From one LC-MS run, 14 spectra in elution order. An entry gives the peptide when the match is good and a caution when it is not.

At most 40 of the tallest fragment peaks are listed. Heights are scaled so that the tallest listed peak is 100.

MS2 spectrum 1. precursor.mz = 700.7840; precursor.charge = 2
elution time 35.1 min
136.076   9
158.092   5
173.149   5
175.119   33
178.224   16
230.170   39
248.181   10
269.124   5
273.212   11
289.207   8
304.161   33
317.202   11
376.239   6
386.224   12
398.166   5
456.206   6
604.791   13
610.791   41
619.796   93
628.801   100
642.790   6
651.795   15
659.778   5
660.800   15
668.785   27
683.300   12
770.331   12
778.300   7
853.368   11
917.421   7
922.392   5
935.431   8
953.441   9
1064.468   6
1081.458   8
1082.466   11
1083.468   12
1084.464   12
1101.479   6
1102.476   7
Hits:
#1 (+229.16)-SS(+79.97)M(+15.99)SSYEER (prob. 0.95)
Molecular formula: C50[13C]4H87N13[15N]O25PS
Bonds covered: 5 of 8
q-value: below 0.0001
Protein match: Fasciculation and elongation protein zeta-2 (Fez2, Q6TYB5)
Residues the ladder does not order: S2-M3, S5-E7
Ions assigned: imm(Y) = 136.076; y1-NH3 = 158.092; y1 = 175.119; whole tag = 230.170; a1 = 289.207; y2 = 304.161; b1 = 317.202; b2-H3PO4 = 386.224; a2 = 456.206; prec-H3PO4^2 = 651.795; prec-CH4SO^2 = 668.785; y5 = 683.300; y6 = 770.331; y7-CH4SO = 853.368

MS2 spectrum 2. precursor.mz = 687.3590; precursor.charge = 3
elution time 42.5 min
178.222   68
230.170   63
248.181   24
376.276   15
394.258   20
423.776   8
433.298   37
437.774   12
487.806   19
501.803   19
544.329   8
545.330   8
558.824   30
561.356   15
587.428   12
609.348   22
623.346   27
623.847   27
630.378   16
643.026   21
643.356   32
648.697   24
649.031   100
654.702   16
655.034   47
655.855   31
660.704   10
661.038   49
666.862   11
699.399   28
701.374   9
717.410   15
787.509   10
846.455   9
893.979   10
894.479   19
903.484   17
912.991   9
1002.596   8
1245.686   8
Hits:
#1 (+229.16)-K(+229.16)AESQNESS(+79.97)QGK(+229.16) (prob. 0.98)
Molecular formula: C74[13C]12H146N20[15N]3O32P
Bonds covered: 10 of 11
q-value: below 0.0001
Protein match: Serine/threonine-protein kinase tousled-like 1 (Tlk1, Q8C0V0)
Residues the ladder does not order: A2-E3
Ions assigned: whole tag = 230.170; y1 = 376.276; b3^2 = 394.258; y2 = 433.298; b4^2 = 437.774; b5^2 = 501.803; y3-NH3 = 544.329; b6^2 = 558.824; y3 = 561.356; b1 = 587.428; b7^2 = 623.346; b7^2 isotope = 623.847; y4-H3PO4 = 630.378; prec-H3PO4^3 = 654.702; b8^2 = 666.862; b9-H3PO4^2 = 701.374; y5-H3PO4 = 717.410; b3 = 787.509; y6-H3PO4 = 846.455; b5 = 1002.596; b7 = 1245.686

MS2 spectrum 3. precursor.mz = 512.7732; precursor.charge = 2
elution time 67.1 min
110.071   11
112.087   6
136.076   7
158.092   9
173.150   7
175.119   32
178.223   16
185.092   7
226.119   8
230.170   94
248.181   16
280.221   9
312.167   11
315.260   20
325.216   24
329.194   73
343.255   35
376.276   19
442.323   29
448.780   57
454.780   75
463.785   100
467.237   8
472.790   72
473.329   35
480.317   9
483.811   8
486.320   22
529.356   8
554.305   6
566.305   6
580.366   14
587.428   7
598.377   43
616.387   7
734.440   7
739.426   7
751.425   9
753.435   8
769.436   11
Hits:
#1 (+229.16)-IVSS(+79.97)PGR (prob. 0.98)
Molecular formula: C38[13C]4H75N11[15N]O15P
Bonds covered: 5 of 6
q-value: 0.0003
Protein match: XIAP-associated factor 1 (Xaf1, Q5NBU8)
Residues the ladder does not order: P5-G6
Ions assigned: imm(R-NH3) = 112.087; y1-NH3 = 158.092; y1 = 175.119; whole tag = 230.170; y3-NH3 = 312.167; a1 = 315.260; y3 = 329.194; b1 = 343.255; b2 = 442.323; prec-H3PO4^2 = 463.785; b3 = 529.356; b4-H3PO4 = 598.377

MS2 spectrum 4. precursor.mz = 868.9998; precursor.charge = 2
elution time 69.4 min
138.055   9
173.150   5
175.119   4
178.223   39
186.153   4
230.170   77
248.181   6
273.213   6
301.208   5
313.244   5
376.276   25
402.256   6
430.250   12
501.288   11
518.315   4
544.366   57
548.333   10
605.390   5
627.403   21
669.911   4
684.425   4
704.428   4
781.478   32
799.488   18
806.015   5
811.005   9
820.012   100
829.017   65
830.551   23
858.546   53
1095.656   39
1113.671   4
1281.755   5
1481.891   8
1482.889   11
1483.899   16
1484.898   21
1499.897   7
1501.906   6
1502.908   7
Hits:
#1 (+229.16)-AEAK(+229.16)PGT(+79.97)PAK(+229.16) (prob. 0.99)
Molecular formula: C66[13C]12H133N15[15N]3O23P
Bonds covered: 6 of 9
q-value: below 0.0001
Protein match: Nucleolar and coiled-body phosphoprotein 1 (Nolc1, E9Q5C9)
Residues the ladder does not order: P5-T7, P8-A9
Ions assigned: whole tag = 230.170; a1 = 273.213; b1 = 301.208; y1 = 376.276; a2 = 402.256; b2 = 430.250; b3 = 501.288; y3 = 544.366; b7-H3PO4^2 = 548.333; y8-H3PO4^2 = 605.390; y4-H3PO4 = 627.403; y9-H3PO4^2 = 669.911; y5-H3PO4 = 684.425; y6-H3PO4 = 781.478; prec-H3PO4^2 = 820.012; a4 = 830.551; b4 = 858.546; b7-H3PO4 = 1095.656

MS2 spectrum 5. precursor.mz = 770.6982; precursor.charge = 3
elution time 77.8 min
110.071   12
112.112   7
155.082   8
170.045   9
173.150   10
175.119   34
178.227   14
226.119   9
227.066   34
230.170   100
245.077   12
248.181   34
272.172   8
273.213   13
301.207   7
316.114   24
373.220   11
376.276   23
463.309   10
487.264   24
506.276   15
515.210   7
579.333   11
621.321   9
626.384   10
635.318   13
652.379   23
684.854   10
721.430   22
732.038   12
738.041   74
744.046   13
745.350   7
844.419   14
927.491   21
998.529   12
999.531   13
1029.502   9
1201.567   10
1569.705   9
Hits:
#1 (+229.16)-ASRVPSS(+79.97)DEEVVEEPQSR (prob. 0.50)
#2 (+229.16)-ASRVPS(+79.97)SDEEVVEEPQSR (prob. 0.40)
The fragments leave the site open.
Protein match: 182 kDa tankyrase-1-binding protein (Tnks1bp1, P58871)
Ions assigned for the first candidate: y1 = 175.119; whole tag = 230.170; a1 = 273.213; b1 = 301.207; y4 = 487.264; b8-H3PO4^2 = 506.276; b4-NH3 = 626.384; b10-H3PO4^2 = 635.318; b11-H3PO4^2 = 684.854; prec-H3PO4^3 = 738.041; y6 = 745.350; y7 = 844.419; y10 = 1201.567; y14-H3PO4 = 1569.705

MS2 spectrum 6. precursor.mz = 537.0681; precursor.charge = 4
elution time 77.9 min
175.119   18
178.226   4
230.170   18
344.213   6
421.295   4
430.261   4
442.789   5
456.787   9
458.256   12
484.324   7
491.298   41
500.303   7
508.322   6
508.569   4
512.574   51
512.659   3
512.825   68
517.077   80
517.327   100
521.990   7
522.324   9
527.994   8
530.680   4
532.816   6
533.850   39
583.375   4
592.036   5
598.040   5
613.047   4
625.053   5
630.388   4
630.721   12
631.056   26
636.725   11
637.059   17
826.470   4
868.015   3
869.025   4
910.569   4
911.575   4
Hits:
#1 (+229.16)-NNPK(+229.16)S(+79.97)PQK(+229.16)PIVR (prob. 0.99)
Molecular formula: C84[13C]12H165N23[15N]3O26P
Bonds covered: 7 of 11
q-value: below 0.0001
Protein match: Serine/threonine-protein kinase B-raf (Braf, P28028)
Residues the ladder does not order: P3-K4, P6-Q7, P9-V11
Ions assigned: y1 = 175.119; whole tag = 230.170; b1 = 344.213; y5^2 = 421.295; a2 = 430.261; b4^2 = 456.787; b2 = 458.256; y4 = 484.324; b5-H3PO4^2 = 491.298; prec-H3PO4^4 = 512.574; prec-H3PO4^4 isotope = 512.825; prec-NH3^4 = 532.816; y7^2 = 533.850; int(PQK(+229.16)) = 583.375

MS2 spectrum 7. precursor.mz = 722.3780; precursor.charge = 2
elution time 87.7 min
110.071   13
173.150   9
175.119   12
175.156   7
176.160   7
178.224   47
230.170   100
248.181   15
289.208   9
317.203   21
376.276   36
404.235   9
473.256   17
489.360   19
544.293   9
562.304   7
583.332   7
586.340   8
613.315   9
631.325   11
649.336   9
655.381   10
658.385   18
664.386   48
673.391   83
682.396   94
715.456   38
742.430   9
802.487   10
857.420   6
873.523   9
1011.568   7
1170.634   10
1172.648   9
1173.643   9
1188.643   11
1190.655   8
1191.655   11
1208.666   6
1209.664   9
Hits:
#1 (+229.16)-SSS(+79.97)ASPELK(+229.16) (prob. 0.90)
#2 (+229.16)-SSSAS(+79.97)PELK(+229.16) (prob. 0.05)
The fragments leave the site open.
Molecular formula: C53[13C]8H105N12[15N]2O23P
Bonds covered: 7 of 8
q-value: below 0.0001
Protein match: Serine/arginine repetitive matrix protein 2 (Srrm2, Q8BTI8)
Residues the ladder does not order: P6-E7
Ions assigned for the first candidate: whole tag = 230.170; a1 = 289.208; b1 = 317.203; y1 = 376.276; b2 = 404.235; b3-H3PO4 = 473.256; y2 = 489.360; b4-H3PO4 = 544.293; b5-H3PO4 = 631.325; prec-H3PO4^2 = 673.391; y4 = 715.456; y5 = 802.487; b7-H3PO4 = 857.420; y6 = 873.523

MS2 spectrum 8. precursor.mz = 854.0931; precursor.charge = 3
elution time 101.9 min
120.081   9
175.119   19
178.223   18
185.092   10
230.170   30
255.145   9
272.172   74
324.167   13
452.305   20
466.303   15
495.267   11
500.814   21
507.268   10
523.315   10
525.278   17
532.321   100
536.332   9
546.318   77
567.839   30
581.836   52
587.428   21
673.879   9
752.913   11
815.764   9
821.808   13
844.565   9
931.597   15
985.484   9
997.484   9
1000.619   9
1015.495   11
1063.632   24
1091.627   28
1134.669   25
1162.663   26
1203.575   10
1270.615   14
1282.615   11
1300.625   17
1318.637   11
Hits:
#1 (+229.16)-K(+229.16)LSGSC(+57.02)APSTGFASQPSS(+79.97)PR (prob. 0.90)
#2 (+229.16)-K(+229.16)LSGSC(+57.02)APSTGFASQPS(+79.97)SPR (prob. 0.05)
The fragments leave the site open.
Molecular formula: C100[13C]8H177N28[15N]2O37PS
Bonds covered: 9 of 19
Protein match: DNA helicase B (Helb, Q6NVF4)
Residues the ladder does not order: L2-G4, P8-S9, T10-G11, F12-S18
Ions assigned for the first candidate: imm(F) = 120.081; y1 = 175.119; int(PS) = 185.092; whole tag = 230.170; y2-NH3 = 255.145; y2 = 272.172; b5^2 = 466.303; y5-H3PO4 = 525.278; b6^2 = 546.318; b7^2 = 581.836; b1 = 587.428; b9^2 = 673.879; b11^2 = 752.913; b4 = 844.565; b5 = 931.597; y10-H3PO4 = 1015.495; a6 = 1063.632; b6 = 1091.627; a7 = 1134.669; b7 = 1162.663; y12-H3PO4 = 1203.575; y13-H3PO4 = 1300.625

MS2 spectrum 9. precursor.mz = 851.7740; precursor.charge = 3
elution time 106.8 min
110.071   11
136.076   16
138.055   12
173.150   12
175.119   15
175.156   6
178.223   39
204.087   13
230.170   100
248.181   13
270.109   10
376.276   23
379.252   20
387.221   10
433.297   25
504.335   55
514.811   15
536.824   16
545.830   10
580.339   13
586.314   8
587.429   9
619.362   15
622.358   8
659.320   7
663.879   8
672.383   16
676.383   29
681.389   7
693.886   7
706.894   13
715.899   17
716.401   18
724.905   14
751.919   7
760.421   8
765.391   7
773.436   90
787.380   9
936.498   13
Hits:
#1 (+229.16)-K(+229.16)TS(+79.97)LSDSTTSAYPGDAGK(+229.16) (prob. 0.70)
#2 (+229.16)-K(+229.16)T(+79.97)SLSDSTTSAYPGDAGK(+229.16) (prob. 0.15)
#3 (+229.16)-K(+229.16)TSLSDS(+79.97)TTSAYPGDAGK(+229.16) (prob. 0.05)
#4 (+229.16)-K(+229.16)TSLS(+79.97)DSTTSAYPGDAGK(+229.16) (prob. 0.05)
The fragments leave the site open.
Protein match: Rab3 GTPase-activating protein catalytic subunit (Rab3gap1, Q80UJ7)
Ions assigned for the first candidate: imm(Y) = 136.076; whole tag = 230.170; int(PGD) = 270.109; y1 = 376.276; b3-H3PO4^2 = 379.252; y6^2 = 387.221; y2 = 433.297; y3 = 504.335; b6-H3PO4^2 = 536.824; b7-H3PO4^2 = 580.339; b1 = 587.429; y4 = 619.362; y5 = 676.383; b9-H3PO4^2 = 681.389; b10-H3PO4^2 = 724.905; b11-H3PO4^2 = 760.421; y6 = 773.436; y7 = 936.498

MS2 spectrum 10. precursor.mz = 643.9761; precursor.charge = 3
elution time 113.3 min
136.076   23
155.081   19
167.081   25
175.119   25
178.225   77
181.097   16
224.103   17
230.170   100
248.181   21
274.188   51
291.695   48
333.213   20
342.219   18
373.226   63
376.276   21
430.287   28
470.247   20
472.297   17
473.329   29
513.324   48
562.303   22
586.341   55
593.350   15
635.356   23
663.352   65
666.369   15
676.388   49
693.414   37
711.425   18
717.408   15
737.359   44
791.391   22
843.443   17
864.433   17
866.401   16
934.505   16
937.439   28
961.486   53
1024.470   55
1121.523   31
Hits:
#1 (+229.16)-TLS(+79.97)PTPSAEGYQDVR (prob. 0.95)
Molecular formula: C77[13C]4H130N20[15N]O31P
Bonds covered: 7 of 14
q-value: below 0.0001
Protein match: Actin-binding LIM protein 1 (Ablim1, Q8K4G5)
Residues the ladder does not order: T1-T5, G10-D13
Ions assigned: imm(Y) = 136.076; y1 = 175.119; whole tag = 230.170; y2 = 274.188; b3-H3PO4 = 513.324; b5-H3PO4 = 711.425; y6 = 737.359; b5-H2O = 791.391; y7 = 866.401; y8 = 937.439; y9 = 1024.470; y10 = 1121.523

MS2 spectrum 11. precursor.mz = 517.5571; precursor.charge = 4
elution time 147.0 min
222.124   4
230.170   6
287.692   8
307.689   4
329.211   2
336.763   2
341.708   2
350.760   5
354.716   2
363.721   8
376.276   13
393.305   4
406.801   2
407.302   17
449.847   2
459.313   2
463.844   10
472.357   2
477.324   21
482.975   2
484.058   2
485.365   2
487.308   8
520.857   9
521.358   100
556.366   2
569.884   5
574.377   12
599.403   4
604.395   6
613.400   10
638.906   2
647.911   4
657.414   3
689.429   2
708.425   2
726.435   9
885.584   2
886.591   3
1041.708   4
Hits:
#1 (+229.16)-K(+229.16)LLLDPSST(+79.97)PTK(+229.16) (prob. 0.80)
#2 (+229.16)-K(+229.16)LLLDPSS(+79.97)TPTK(+229.16) (prob. 0.10)
#3 (+229.16)-K(+229.16)LLLDPS(+79.97)STPTK(+229.16) (prob. 0.10)
The fragments leave the site open.
Protein match: Ragulator complex protein LAMTOR1 (Lamtor1, Q9CQ22)
Ions assigned for the first candidate: whole tag = 230.170; y3^2 = 287.692; y4-H3PO4^2 = 329.211; b2^2 = 350.760; y1 = 376.276; b3^2 = 407.302; y2-H2O = 459.313; b4^2 = 463.844; y2 = 477.324; b5^2 = 521.358; y3-H2O = 556.366; b6^2 = 569.884; y3 = 574.377; b7-H2O^2 = 604.395; b7^2 = 613.400; b8-H2O^2 = 647.911; y4-H3PO4 = 657.414; b5 = 1041.708

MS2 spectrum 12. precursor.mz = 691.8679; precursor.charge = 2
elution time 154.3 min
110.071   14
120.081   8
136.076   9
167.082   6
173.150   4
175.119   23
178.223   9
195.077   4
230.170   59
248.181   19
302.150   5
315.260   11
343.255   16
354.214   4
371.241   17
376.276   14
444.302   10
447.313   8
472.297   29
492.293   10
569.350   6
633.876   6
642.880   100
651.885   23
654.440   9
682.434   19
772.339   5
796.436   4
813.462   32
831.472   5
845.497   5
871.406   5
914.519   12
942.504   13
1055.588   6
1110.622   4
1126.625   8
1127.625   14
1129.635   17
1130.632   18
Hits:
#1 (+229.16)-LEPLYS(+79.97)PVR (prob. 0.99)
Molecular formula: C58[13C]4H101N13[15N]O19P
Bonds covered: 7 of 8
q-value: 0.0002
Protein match: Tuftelin-interacting protein 11 (Tfip11, Q9ERA6)
Residues the ladder does not order: P7-V8
Ions assigned: imm(Y) = 136.076; y1 = 175.119; whole tag = 230.170; a1 = 315.260; b1 = 343.255; y3-NH3 = 354.214; y3 = 371.241; a2 = 444.302; b2 = 472.297; b3 = 569.350; prec-H3PO4^2 = 642.880; a4 = 654.440; b4 = 682.434; y7-H3PO4 = 813.462; b5 = 845.497; b6-H3PO4 = 914.519; y8-H3PO4 = 942.504

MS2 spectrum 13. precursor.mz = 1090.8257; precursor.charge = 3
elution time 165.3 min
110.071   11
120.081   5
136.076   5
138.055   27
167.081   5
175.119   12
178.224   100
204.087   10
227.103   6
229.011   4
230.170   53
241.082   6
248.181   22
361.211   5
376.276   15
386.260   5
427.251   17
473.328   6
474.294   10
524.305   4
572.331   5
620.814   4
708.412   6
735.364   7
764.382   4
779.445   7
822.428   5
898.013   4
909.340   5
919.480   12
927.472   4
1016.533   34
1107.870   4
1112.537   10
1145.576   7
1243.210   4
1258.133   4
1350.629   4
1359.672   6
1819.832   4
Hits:
#1 (+229.16)-AGS(+79.97)PLC(+57.02)NSNLQDSEEDVEPPSYHLFR (prob. 0.90)
Molecular formula: C134[13C]4H210N36[15N]O51PS
Bonds covered: 8 of 25
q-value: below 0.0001
Protein match: Rho GTPase-activating protein 35 (Arhgap35, Q91YM2)
Residues the ladder does not order: A1-L5, C6-E15, D16-V17, S21-Y22, H23-F25
Ions assigned: imm(H) = 110.071; imm(F) = 120.081; imm(Y) = 136.076; y1 = 175.119; whole tag = 230.170; b3-H3PO4 = 427.251; b4-H3PO4 = 524.305; y4 = 572.331; b5 = 735.364; y6 = 822.428; y7 = 919.480; y8 = 1016.533; b9-H3PO4 = 1112.537; y9 = 1145.576; y11 = 1359.672

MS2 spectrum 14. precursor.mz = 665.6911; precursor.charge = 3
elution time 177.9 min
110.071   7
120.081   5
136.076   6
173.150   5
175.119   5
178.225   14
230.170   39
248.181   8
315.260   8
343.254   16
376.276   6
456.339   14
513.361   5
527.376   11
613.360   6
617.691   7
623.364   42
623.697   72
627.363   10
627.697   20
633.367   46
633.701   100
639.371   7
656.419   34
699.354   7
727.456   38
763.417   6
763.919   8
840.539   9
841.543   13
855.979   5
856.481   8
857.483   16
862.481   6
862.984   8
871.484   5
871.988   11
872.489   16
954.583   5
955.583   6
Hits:
#1 (+229.16)-LLAEALNQVTQRS(+79.97)SR (prob. 0.45)
#2 (+229.16)-LLAEALNQVTQRSS(+79.97)R (prob. 0.30)
#3 (+229.16)-LLAEALNQVT(+79.97)QRSSR (prob. 0.20)
The fragments leave the site open.
Protein match: Protein kinase C delta type (Prkcd, P28867)
Ions assigned for the first candidate: y1 = 175.119; whole tag = 230.170; a1 = 315.260; b1 = 343.254; b2 = 456.339; b3 = 527.376; b4 = 656.419; b5 = 727.456; b6 = 840.539; b7 = 954.583; b7 isotope = 955.583

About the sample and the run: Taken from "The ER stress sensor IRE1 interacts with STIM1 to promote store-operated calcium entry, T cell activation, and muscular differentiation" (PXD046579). The sample was prepared from Mus musculus. Lysis, trypsin digestion, TMT labelling, pooling, Fe-NTA phosphopeptide enrichment; nanoLC C18 180 min gradient on Orbitrap Fusion Lumos, DDA with HCD MS2 in Orbitrap. Proteins were subjected to digestion with trypsin. The spectra come from Orbitrap Fusion Lumos, and fragmentation was by HCD.